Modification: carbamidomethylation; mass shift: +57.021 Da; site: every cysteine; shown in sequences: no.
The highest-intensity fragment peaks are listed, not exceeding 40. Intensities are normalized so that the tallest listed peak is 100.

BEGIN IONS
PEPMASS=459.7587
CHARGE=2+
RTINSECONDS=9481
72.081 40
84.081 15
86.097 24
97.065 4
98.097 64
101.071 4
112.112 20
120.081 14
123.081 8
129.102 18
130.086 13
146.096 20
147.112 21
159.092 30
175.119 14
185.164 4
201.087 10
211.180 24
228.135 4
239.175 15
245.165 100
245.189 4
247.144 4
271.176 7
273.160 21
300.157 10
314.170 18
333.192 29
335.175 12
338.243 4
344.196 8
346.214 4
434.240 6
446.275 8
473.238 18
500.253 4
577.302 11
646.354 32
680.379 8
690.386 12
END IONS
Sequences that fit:
- [+26.0157]-FVAELWK - high, 85%
Modified residues: an acetaldehyde adduct on the N-terminus | Explained intensity: 66% | Cleavages seen: 5 of 6 | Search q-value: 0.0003 | Organism: Mus musculus | Observed mass: 917.503 Da | Residues the ladder does not order: F1-V2
Interpreted peaks: 72.081 is Imm-V; 84.081 is Imm-K-NH3; 86.097 is Imm-L/I; 120.081 is Imm-F; 129.102 is y1-H2O; 130.086 is y1-NH3; 146.096 is a1; 147.112 is y1; 159.092 is Imm-W; 201.087 is internal-AE; 245.165 is a2; 273.160 is b2; 300.157 is internal-VAE; 314.170 is internal-AEL; 333.192 is y2; 344.196 is b3; 446.275 is y3; 473.238 is b4; 500.253 is internal-AELW; 646.354 is y5

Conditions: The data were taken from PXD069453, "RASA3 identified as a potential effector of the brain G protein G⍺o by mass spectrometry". This sample is of Mus musculus origin. Recorded for this sample: material: whole brain lysate immunoprecipitate; treatment: control IgG IP; extract: gel plug in-gel tryptic digest. Proteolysis was carried out with trypsin. Mass spectrometer used: Q Exactive Plus.